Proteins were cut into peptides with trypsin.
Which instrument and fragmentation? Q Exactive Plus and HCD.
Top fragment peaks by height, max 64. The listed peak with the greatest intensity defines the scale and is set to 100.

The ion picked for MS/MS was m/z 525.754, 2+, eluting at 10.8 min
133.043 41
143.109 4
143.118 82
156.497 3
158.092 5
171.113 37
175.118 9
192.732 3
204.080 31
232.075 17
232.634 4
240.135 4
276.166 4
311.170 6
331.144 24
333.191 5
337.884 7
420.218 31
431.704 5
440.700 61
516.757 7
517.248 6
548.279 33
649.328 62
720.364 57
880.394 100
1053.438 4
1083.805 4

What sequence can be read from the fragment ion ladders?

At charge 2+, a precursor m/z of 525.754 gives a neutral mass of 1049.493 Da.

y series, read from the C-terminus, beginning at water plus a proton (19.018):
y1 175.118: +156.100 = R
y2 276.166: +101.048 = T
y3 333.191: +57.025 = G
y4 420.218: +87.027 = S
y5 548.279: +128.061 = Q
y6 649.328: +101.049 = T
y7 720.364: +71.036 = A
y8 880.394: +160.030 = C(+57.02)
Step from the final y ion to the whole peptide (MH+): 170.11 = possibly A + V, or G + L/I (order not shown)

Here is the b series, read from the N-terminus and starting from a proton (1.007):
b2 171.113: +170.106 = possibly A + V, or G + L/I (order not shown)
b3 331.144: +160.031 = C(+57.02)

What the steps support is [gap 170.106]C[Carbamidomethyl]ATQSGTR; they leave the rest open.

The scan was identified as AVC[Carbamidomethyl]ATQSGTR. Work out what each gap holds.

Gap 170.106 -> AV (170.106)
Whole peptide: calculated 1049.492 Da, measured 1049.493.

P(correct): 99%
Peak annotations: Imm-C(cam) 133.043, a2+ 143.118, y1-NH3+ 158.092, b2+ 171.113, y1+ 175.118, internal C[Carbamidomethyl]A-CO 204.080, internal C[Carbamidomethyl]A 232.075, y2+ 276.166, b3+ 331.144, y3+ 333.191, y4+ 420.218, y8++ 440.700, y5+ 548.279, y6+ 649.328, y7+ 720.364, y8+ 880.394